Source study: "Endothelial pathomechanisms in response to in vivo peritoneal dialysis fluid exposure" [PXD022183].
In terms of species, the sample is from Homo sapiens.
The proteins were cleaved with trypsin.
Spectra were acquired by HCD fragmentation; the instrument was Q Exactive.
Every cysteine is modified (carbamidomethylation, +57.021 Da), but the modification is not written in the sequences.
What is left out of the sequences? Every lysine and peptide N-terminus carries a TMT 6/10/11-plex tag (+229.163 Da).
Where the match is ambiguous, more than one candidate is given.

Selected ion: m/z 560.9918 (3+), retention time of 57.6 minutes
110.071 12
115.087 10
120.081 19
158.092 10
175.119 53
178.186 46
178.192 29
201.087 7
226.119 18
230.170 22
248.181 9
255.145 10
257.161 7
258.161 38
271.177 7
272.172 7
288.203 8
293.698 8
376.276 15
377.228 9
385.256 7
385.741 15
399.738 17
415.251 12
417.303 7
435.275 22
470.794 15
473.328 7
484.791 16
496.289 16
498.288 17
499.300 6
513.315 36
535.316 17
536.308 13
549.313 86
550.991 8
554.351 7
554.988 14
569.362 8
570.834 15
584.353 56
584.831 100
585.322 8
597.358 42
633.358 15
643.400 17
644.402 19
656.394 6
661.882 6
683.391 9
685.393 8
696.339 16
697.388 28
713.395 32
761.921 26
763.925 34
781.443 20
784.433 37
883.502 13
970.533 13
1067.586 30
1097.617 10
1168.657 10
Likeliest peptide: ERVPSVAEAPQLR
ID confidence: 99%
Next best: none
Chemical formula: C70[13C]4H126N21[15N]O22 | Theoretical neutral mass: 1679.9522 Da | Mass error: +0.8 ppm | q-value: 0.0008 | From protein: KN motif and ankyrin repeat domain-containing protein 2 (KANK2, Q63ZY3) | Position in protein: 536-548 | Species: Homo sapiens | Order not fixed by the main ion series: none
Peak assignments: y1-NH3 at 158.092, y1 at 175.119, internal AE at 201.087, internal PQ at 226.119, intact tag at 230.170, y4 2+ at 257.161, b2 2+ at 258.161, y2-NH3 at 271.177, y2 at 288.203, b5 2+ at 399.738, b7 2+ at 484.791, y4-NH3 at 496.289, b2-NH3 at 498.288, y4 at 513.315, b8 2+ at 549.313, precursor-H2O 3+ at 554.988, y5 at 584.353, b9 2+ at 584.831, b3-NH3 at 597.358, b10 2+ at 633.358, y12 2+ at 661.882, b11 2+ at 697.388, y6 at 713.395, b5-NH3 at 781.443, y7 at 784.433, y8 at 883.502, y9 at 970.533, y10 at 1067.586, b8 at 1097.617, b9 at 1168.657